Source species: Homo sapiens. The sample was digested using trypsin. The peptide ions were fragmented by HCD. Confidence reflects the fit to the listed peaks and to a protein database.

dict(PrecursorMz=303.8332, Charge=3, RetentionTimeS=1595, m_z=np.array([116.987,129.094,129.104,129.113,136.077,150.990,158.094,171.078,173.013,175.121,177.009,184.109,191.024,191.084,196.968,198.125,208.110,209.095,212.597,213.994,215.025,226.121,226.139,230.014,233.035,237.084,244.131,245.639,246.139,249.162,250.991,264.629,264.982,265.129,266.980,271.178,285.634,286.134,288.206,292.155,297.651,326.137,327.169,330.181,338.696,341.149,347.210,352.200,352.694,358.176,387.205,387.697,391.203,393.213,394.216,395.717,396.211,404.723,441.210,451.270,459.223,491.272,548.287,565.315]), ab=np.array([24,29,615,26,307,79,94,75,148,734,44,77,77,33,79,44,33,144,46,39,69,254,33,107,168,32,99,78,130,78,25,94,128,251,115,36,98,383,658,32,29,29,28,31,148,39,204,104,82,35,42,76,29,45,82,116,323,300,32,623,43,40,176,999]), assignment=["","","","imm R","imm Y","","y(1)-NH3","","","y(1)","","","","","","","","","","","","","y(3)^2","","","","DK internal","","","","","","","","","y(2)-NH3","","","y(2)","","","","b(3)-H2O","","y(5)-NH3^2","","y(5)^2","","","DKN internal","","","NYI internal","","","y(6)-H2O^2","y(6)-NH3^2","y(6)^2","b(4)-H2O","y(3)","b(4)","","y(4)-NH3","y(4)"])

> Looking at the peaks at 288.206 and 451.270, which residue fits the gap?
Gap: 163.064 | Match: tyrosine (Y) | Residue mass: 163.063

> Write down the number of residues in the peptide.
The peptide has 7 residues.

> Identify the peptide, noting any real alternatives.
TDKNYIR - firm

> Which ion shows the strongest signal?
m/z 565.315 = y(4); the last 4 residues (NYIR), charge 1+.

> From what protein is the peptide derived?
BAG family molecular chaperone regulator 5 (BAG5, Q9UL15), residues 391 to 397.